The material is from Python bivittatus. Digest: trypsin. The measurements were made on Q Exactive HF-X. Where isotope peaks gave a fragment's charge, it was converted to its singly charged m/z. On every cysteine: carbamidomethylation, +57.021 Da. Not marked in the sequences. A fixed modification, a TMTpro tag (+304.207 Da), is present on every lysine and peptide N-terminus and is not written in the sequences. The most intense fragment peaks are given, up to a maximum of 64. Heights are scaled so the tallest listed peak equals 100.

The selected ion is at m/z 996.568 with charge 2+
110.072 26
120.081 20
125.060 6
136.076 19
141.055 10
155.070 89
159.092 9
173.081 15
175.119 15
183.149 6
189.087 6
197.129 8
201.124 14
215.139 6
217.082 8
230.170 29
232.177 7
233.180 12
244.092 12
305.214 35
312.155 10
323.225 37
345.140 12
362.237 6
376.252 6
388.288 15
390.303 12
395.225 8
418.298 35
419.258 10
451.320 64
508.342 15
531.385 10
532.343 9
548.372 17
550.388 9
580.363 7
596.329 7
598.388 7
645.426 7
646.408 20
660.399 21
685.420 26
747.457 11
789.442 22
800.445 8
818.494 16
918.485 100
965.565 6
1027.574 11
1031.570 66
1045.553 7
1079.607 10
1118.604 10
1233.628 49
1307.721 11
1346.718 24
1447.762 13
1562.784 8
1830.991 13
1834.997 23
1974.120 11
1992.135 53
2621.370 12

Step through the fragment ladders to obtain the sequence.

Precursor: m/z 996.568; charge: 2+; neutral mass: 1991.121 Da.

y series, read from the C-terminus, beginning at water plus a proton (19.018):
y1 451.320: +432.302 = K(+304.21)
y2 598.388: +147.068 = F
y3 685.420: +87.032 = S
y4 800.445: +115.025 = D
y6 1027.574: +227.129 = perhaps A + R, or L/I + N, or Q + V (order unknown)
y 1346.718: +319.144 = an open gap
Last y -> MH+ (whole peptide): 645.41 = an open gap

From a start of one proton (1.007), the b ions read from the N-terminal end:
b1 418.298: +417.291 = L/I with the terminal +304.21
b2 531.385: +113.087 = L/I
b3 646.408: +115.023 = D
b4 747.457: +101.049 = T
b5 818.494: +71.037 = A
b6 965.565: +147.071 = F
b7 1079.607: +114.042 = N
b9 1307.721: +228.114 = perhaps D + L/I, or E + V (order unknown)
The whole peptide (MH+ - H2O) lies 666.40 above the last b ion, matching an open gap

Joining the ladders at b 1079.607 and y 800.445: 113.08 = L/I

The matched peptide reads LLDTAFNLDSFK and has a calculated mass of 1991.122 Da. Telling L from I takes more than these masses.

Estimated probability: 99%
Annotated peaks: y1 +K 451.32 | y2 +F 598.39 | y3 +S 685.42 | y4 +D 800.45 | y6 +NL 1027.57 | y9 +TAF 1346.72 | b1 +L 418.30 | b2 +L 531.39 | b3 +D 646.41 | b4 +T 747.46 | b5 +A 818.49 | b6 +F 965.57 | b7 +N 1079.61 | b9 +LD 1307.72 | a1 390.30 | parent 1992.14 | F immonium 120.08 | tag ion 305.21